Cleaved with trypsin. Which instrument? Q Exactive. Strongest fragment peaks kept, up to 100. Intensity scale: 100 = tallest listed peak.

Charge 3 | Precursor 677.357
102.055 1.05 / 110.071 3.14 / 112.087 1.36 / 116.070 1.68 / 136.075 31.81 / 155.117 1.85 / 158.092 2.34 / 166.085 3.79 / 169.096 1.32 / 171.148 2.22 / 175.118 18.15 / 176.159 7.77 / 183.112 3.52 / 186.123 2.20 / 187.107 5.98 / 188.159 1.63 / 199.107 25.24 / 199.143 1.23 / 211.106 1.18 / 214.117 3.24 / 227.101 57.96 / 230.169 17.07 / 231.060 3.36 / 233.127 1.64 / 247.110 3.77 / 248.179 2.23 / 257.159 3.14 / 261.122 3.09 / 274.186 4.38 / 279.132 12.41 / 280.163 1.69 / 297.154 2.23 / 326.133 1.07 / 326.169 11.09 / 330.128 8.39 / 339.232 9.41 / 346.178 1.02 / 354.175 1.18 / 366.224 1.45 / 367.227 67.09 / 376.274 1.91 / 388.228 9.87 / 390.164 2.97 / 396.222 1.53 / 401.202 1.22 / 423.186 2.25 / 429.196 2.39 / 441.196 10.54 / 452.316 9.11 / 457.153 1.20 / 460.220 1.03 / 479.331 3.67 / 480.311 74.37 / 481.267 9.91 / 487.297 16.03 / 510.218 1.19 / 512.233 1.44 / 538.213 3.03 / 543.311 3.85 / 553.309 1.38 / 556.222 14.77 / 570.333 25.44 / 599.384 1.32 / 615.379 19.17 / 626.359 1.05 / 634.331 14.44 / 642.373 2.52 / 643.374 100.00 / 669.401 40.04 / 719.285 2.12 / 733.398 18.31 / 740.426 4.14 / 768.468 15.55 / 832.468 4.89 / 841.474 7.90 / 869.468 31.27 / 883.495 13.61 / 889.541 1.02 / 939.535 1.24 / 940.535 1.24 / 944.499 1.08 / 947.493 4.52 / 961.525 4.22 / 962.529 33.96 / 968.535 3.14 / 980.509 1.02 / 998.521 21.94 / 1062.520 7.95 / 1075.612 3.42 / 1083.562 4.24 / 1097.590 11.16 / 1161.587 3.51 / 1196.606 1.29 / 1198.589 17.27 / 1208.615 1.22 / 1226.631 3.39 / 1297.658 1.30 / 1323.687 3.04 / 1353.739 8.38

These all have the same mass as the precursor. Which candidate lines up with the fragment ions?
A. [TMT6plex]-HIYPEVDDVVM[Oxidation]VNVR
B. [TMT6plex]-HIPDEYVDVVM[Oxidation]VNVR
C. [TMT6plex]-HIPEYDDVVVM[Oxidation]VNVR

A, that is, [TMT6plex]-HIYPEVDDVVM[Oxidation]VNVR. Ion matches (b and y): 19 for A, 13 for B and 13 for C.

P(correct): 99%
What each peak is:
| m/z | ion |
|---|---|
| 175.118 | y1 |
| 274.186 | y2 |
| 388.228 | y3 |
| 487.297 | y4 |
| 634.331 | y5 |
| 733.398 | y6 |
| 832.468 | y7 |
| 947.493 | y8 |
| 1062.520 | y9 |
| 1161.587 | y10 |
| 367.227 | b1 |
| 480.311 | b2 |
| 643.374 | b3 |
| 740.426 | b4 |
| 869.468 | b5 |
| 968.535 | b6 |
| 1083.562 | b7 |
| 1198.589 | b8 |
| 1297.658 | b9 |
| 158.092 | y1-17 |
| 257.159 | y2-17 |
| 570.333 | y5-64 |
| 669.401 | y6-64 |
| 768.468 | y7-64 |
| 883.495 | y8-64 |
| 998.521 | y9-64 |
| 1097.590 | y10-64 |
| 1226.631 | y11-64 |
| 1323.687 | y12-64 |
| 339.232 | a1 |
| 452.316 | a2 |
| 615.379 | a3 |
| 841.474 | a5 |
| 940.535 | a6 |
| 171.148 | VV-28 internal |
| 186.123 | VN-28 internal |
| 199.107 | PE-28 internal |
| 199.143 | VV internal |
| 214.117 | VN internal |
| 227.101 | PE internal |
| 231.060 | DD internal |
| 233.127 | YP-28 internal |
| 247.110 | VM[Oxidation] internal |
| 261.122 | YP internal |
| 326.169 | PEV internal |
| 330.128 | VDD internal |
| 346.178 | VVM[Oxidation] internal |
| 390.164 | YPE internal |
| 429.196 | VDDV internal |
| 441.196 | PEVD internal |
| 460.220 | VM[Oxidation]VN internal |
| 556.222 | PEVDD internal |
| 102.055 | E immonium |
| 110.071 | H immonium |
| 112.087 | R-17 immonium |
| 136.075 | Y immonium |
| 230.169 | whole tag |